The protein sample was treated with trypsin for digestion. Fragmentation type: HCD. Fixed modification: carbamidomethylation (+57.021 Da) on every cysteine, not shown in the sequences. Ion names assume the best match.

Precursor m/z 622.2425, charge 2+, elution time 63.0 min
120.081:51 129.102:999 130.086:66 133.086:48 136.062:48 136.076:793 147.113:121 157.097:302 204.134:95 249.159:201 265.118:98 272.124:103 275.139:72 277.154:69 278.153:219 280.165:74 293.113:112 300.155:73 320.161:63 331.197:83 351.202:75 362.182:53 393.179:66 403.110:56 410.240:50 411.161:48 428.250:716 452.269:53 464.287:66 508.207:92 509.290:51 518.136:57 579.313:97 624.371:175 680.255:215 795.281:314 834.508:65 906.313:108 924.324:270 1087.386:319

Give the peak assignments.
147.11 y1 | 278.15 y2 | 393.18 y3 | 508.21 y4 | 680.26 y6 | 795.28 y7 | 924.32 y8 | 1087.39 y9 | 157.10 b1 | 320.16 b2 | 130.09 y1-NH3 | 906.31 y8-H2O | 129.10 a1 | 265.12 internal YE-CO | 293.11 internal YE | 403.11 internal DGDD | 136.08 imm(Y)

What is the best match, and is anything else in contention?
[Carbamyl]-IYEDGDDDMK - near certain

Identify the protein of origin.
Calcyclin-binding protein (CACYBP, Q9HB71), residues 198 to 207.

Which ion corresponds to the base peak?
Peak m/z 129.102 -> a1: the first residue (I), charge 1+, minus CO.

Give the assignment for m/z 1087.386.
m/z 1087.386 is y9: the last 9 residues (YEDGDDDMK), charge 1+.